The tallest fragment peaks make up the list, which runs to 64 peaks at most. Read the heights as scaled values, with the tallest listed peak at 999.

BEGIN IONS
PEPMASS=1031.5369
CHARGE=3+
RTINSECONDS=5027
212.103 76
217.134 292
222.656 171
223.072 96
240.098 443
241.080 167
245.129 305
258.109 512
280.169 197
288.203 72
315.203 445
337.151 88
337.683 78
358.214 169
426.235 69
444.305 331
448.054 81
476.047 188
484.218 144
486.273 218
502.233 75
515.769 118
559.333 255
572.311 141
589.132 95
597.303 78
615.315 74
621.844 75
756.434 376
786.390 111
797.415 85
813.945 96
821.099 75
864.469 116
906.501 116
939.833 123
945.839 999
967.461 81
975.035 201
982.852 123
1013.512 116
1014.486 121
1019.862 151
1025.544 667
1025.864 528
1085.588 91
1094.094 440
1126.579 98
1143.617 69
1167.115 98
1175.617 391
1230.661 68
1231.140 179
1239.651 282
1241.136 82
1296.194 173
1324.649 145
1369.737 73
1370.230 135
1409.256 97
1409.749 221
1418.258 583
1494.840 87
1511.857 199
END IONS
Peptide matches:
  EQPFLQYHTHK(cam)DGVLVINIEDDRIR (prob. 80%)
  EQPFLQYHTH(cam)KDGVLVINIEDDRIR (prob. 10%)
Precursor neutral mass: 3091.589 Da
Peaks accounted for for the leading candidate: 217.134 [int PF-28]; 222.656 [y3^2+]; 240.098 [b2-18]; 241.080 [b2-17]; 245.129 [int PF]; 258.109 [b2]; 280.169 [y4^2+]; 288.203 [y2]; 337.151 [b3-18]; 337.683 [y5^2+]; 358.214 [int PFL]; 444.305 [y3]; 484.218 [b4-18]; 486.273 [int QPFL]; 502.233 [b4]; 515.769 [y8^2+]; 559.333 [y4]; 572.311 [y9^2+]; 597.303 [b5-18]; 615.315 [b5]; 621.844 [y10^2+]; 756.434 [y13^2+]; 786.390 [int PFLQYH]; 813.945 [y14^2+]; 906.501 [y15^2+]; 945.839 [y23^3+]; 975.035 [y16^2+]; 1013.512 [y8-17]; 1025.864 [precursor-17^3+]; 1094.094 [y18^2+]; 1126.579 [y9-17]; 1143.617 [y9]; 1167.115 [y19-17^2+]; 1175.617 [y19^2+]; 1231.140 [y20-17^2+]; 1239.651 [y20^2+]; 1296.194 [y21^2+]; 1369.737 [y22^2+]; 1370.230 [y22^2+ isotope]; 1409.256 [y23-18^2+]; 1409.749 [y23-17^2+]; 1418.258 [y23^2+]; 1494.840 [y13-17]; 1511.857 [y13]

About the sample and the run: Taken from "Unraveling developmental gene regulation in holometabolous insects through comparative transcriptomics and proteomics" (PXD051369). This one is from Bombyx mori. Conditions of this sample: material: whole animal; time: egg, freshly laid (white); stage: egg. Proteins were subjected to digestion with trypsin. The instrument was Orbitrap Exploris 480, and the fragmentation method was HCD.